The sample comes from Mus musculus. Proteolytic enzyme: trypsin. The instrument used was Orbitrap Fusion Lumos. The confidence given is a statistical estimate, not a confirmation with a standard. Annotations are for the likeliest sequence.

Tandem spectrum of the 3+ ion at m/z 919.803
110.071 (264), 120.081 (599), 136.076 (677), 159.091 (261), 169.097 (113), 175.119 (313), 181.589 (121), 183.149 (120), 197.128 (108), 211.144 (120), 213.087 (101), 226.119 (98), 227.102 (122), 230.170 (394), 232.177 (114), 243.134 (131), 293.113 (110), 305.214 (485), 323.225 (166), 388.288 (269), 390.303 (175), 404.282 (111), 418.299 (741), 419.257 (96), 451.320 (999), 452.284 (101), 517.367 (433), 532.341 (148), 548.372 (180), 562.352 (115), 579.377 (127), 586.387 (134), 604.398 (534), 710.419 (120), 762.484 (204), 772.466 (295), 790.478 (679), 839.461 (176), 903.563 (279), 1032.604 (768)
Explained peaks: imm(F) (120.08) | imm(Y) (136.08) | imm(W) (159.09) | int(LE) (243.13) | int(EY) (293.11) | whole tag (305.21) | a1 (390.30) | b1 (418.30) | y1 (451.32) | b2 (517.37) | y2-17 (562.35) | y2 (579.38) | b3-18 (586.39) | b3 (604.40) | y3 (710.42) | a4 (762.48) | b4-18 (772.47) | b4 (790.48) | y4 (839.46) | b5 (903.56) | b6 (1032.60)
Ranking: {"[+304.2071]-IVSWLEYESSFSGEEMQK[+304.2071]": "high, 99%"}
PTMs: a TMTpro tag on the N-terminus and a TMTpro tag on K18
Formula: C112[13C]14H191N23[15N]4O39S
Share of listed intensity explained: 72%
Taxon: Mus musculus
Observed mass: 2756.387 Da
Order not fixed by the main ion series: Y7-E14